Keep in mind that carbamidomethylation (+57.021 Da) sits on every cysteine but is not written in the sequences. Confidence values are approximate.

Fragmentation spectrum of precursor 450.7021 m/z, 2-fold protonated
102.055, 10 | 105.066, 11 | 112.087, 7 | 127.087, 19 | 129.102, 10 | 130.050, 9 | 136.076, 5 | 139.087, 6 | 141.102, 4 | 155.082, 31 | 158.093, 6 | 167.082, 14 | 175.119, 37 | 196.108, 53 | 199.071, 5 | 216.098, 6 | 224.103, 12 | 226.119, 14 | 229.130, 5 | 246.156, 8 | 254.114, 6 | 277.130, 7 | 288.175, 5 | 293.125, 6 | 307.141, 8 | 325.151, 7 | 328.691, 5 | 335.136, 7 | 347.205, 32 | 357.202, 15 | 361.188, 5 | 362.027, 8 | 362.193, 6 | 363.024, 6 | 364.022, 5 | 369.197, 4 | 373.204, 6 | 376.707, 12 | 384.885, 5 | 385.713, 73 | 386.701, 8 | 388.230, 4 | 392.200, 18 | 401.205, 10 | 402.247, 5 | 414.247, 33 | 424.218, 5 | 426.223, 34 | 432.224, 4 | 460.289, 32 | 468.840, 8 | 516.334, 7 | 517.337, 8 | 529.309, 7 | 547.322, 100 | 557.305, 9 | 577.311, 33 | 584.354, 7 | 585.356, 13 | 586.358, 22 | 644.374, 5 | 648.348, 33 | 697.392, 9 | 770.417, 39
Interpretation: GPAYGLS[Phospho]R (99%)
PTMs: phosphorylation on S7; Theoretical neutral mass: 899.3902 Da; Mass error: -0.6 ppm; Share of listed intensity explained: 23%; Bond coverage: 3 of 7
Labelled peaks:
* 112.09 = imm R-17
* 127.09 = a2
* 136.08 = imm Y
* 155.08 = b2
* 158.09 = y1-17
* 175.12 = y1
* 226.12 = b3
* 373.20 = y7-98^2+
* 414.25 = y4-98
* 577.31 = y5-98
* 648.35 = y6-98

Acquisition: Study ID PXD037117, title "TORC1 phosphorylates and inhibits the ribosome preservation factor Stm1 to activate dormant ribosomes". Organisms in this study: Saccharomyces cerevisiae and Homo sapiens. Conditions of this sample: extract: phosphopeptides (Fe(III)-IMAC enrichment). Analysis was carried out on Orbitrap Fusion Lumos.